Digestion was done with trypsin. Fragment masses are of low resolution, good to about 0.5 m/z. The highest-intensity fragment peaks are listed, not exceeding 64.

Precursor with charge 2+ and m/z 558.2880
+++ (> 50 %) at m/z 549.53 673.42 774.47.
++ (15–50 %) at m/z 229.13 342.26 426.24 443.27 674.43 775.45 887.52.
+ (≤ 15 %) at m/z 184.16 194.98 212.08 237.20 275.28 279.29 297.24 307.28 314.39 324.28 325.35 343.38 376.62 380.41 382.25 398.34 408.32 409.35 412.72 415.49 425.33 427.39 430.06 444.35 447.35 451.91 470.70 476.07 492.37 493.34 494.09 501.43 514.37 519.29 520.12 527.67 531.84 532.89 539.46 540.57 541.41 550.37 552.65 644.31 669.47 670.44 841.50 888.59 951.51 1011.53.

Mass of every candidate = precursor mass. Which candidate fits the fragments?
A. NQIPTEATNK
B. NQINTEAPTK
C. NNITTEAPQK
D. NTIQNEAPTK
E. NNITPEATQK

NNITPEATQK, labeled E. How many b and y ions match? 2 for A, 3 for B, 10 for C, 1 for D and 13 for E.

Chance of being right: 99%
What each peak is: b2-NH3 212.08; b2 229.13; a3 314.39; b3-H2O 324.28; b3-NH3 325.35; b3 342.26; b4-NH3 426.24; b4-NH3+i 427.39; b4 443.27; y4 447.35; y9^2 501.43; precursor-H2O^2 549.53; y6 673.42; y6+i 674.43; y7 774.47; y7+i 775.45; y8 887.52; y8+i 888.59